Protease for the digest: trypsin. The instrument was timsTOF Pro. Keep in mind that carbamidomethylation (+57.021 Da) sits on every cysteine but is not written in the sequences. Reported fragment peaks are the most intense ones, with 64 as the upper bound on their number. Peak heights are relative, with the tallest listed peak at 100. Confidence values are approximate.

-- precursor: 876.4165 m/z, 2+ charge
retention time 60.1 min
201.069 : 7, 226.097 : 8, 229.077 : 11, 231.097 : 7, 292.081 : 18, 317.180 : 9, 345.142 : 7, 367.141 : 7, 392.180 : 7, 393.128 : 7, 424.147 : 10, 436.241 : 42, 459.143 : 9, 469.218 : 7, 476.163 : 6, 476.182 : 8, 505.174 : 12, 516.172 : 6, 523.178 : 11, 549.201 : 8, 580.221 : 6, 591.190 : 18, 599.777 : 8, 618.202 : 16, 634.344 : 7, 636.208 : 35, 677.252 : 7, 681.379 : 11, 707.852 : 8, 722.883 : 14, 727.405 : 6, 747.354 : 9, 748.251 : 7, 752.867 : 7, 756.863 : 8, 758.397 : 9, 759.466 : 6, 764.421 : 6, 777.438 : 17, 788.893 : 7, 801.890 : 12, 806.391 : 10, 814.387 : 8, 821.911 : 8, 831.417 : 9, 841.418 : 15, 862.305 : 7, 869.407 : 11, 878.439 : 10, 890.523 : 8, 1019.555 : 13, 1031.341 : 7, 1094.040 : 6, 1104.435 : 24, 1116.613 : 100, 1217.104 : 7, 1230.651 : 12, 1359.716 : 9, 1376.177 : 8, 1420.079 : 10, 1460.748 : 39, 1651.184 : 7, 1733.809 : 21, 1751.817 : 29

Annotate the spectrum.
- 436.241: y4
- 777.438: y7
- 890.523: y8
- 1019.555: y9
- 1116.613: y10
- 1230.651: y11
- 1359.716: y12
- 1460.748: y13
- 292.081: b2
- 393.128: b3
- 636.208: b5
- 862.305: b7
- 1104.435: b9
- 317.180: y3-H2O
- 801.890: y14-H2O++
- 618.202: b5-H2O
- 1751.817: precursor
- 231.097: TE internal
- 345.142: TEN internal
- 505.174: CTEN internal
- 681.379: PELELV internal

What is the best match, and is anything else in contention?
{"MCTENPELELVTSTK": "99%"}